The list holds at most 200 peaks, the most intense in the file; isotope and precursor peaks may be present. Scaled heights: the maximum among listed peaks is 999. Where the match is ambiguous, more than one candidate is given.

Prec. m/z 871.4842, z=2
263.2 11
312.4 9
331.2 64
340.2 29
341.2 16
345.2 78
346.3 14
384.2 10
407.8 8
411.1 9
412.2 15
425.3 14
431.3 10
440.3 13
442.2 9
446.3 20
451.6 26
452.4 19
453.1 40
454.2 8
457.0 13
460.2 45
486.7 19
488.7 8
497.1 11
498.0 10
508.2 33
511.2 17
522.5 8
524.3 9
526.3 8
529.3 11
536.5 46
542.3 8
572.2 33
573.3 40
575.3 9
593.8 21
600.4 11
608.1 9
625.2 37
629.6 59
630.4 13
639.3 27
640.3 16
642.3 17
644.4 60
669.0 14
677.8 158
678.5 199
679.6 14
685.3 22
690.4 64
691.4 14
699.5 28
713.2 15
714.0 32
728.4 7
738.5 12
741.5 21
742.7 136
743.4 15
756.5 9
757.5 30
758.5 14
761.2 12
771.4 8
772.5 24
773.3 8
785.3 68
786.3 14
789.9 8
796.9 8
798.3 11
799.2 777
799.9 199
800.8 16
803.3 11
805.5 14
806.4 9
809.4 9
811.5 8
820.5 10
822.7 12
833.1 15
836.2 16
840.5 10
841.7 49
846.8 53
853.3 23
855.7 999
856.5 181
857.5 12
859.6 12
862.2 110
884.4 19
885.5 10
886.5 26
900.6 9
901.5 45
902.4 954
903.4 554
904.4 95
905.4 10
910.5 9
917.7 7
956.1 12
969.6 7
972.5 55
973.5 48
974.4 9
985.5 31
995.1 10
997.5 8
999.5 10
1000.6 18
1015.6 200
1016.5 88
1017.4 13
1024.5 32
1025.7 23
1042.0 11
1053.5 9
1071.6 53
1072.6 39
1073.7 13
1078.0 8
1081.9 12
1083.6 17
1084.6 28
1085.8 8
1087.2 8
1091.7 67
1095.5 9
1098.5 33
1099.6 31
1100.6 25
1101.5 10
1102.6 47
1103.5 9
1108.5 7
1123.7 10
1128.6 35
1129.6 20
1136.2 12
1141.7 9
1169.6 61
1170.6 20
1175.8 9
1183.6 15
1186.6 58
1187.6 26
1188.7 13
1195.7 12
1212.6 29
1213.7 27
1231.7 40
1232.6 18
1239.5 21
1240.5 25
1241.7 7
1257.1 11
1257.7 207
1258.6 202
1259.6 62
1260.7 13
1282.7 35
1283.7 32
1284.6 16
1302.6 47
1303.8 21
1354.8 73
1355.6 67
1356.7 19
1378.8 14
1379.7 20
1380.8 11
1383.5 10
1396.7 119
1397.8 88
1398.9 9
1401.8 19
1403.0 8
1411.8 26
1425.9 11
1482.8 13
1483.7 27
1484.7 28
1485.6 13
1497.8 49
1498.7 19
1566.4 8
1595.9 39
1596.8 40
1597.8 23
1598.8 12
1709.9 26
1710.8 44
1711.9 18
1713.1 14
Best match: VAAVVAESEEIALEALK
Certainty: 90%
Alternatives: nothing close
PTMs: none
Share of listed intensity explained: 13%
Bond coverage: 11 of 16
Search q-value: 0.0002
Taxon: Escherichia coli
Fragment matches: y3 +ALK = 331.2 | y4 +E = 460.2 | y5 +L = 573.3 | y6 +A = 644.4 | y7 +I = 757.5 | y8 +E = 886.5 | y9 +E = 1015.6 | y10 +S = 1102.6 | y11 +E = 1231.7 | y12 +A = 1302.6 | b10 = 985.5 | b11 +I = 1098.5 | b12 +A = 1169.6 | b13 +L = 1282.7 | b14 +E = 1411.8 | b16 +AL = 1595.9 | y10-H2O = 1084.6 | y14-NH3 = 1483.7 | precursor-H2O^2 = 862.2 | y7 iso1 = 758.5 | y9 iso1 = 1016.5 | y10-H2O iso1 = 1085.8 | y10 iso1 = 1103.5 | b12 iso1 = 1170.6 | y11 iso1 = 1232.6 | b13 iso1 = 1283.7 | y14-NH3 iso1 = 1484.7 | b16 iso1 = 1596.8

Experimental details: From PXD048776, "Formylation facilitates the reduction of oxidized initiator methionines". The sample was obtained from Escherichia coli. Recorded for this sample: method: C18 nanoLC, Orbitrap Fusion Lumos, positive mode, DDA CID. Proteolytic enzyme: trypsin. Which fragmentation method? CID. Fragment masses are of low resolution, good to about 0.5 m/z.